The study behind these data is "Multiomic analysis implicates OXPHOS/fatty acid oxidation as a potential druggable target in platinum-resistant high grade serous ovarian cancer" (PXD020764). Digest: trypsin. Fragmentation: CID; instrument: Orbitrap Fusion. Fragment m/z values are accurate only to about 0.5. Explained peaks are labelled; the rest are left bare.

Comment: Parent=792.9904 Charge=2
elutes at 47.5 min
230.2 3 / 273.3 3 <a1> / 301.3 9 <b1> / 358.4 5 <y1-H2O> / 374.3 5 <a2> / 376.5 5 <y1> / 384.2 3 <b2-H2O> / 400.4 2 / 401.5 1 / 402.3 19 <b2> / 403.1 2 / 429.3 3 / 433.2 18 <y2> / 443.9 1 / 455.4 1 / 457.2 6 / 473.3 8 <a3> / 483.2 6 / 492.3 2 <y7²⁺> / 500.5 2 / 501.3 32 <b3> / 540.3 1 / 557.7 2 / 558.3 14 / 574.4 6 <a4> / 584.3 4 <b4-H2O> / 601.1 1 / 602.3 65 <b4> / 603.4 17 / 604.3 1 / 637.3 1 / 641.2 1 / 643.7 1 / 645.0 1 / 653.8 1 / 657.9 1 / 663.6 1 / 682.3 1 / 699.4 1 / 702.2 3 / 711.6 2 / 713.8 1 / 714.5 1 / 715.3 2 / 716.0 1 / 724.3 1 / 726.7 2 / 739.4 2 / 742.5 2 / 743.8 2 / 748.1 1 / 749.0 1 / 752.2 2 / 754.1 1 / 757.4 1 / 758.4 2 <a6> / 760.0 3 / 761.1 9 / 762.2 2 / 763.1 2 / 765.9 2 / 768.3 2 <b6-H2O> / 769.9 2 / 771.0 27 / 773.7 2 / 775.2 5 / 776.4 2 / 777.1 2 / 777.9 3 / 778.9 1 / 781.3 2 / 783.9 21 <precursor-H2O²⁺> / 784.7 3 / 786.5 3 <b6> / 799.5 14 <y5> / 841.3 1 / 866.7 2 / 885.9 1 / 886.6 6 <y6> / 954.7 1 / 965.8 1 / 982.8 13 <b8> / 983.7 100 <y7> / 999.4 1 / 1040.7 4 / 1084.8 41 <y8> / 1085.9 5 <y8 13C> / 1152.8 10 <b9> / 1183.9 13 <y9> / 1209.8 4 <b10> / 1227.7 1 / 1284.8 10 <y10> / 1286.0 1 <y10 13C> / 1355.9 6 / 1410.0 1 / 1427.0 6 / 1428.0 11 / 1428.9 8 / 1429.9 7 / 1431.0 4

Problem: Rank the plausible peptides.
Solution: (tmt)-ATVTPSPVK(ac)GK(tmt), probability 99%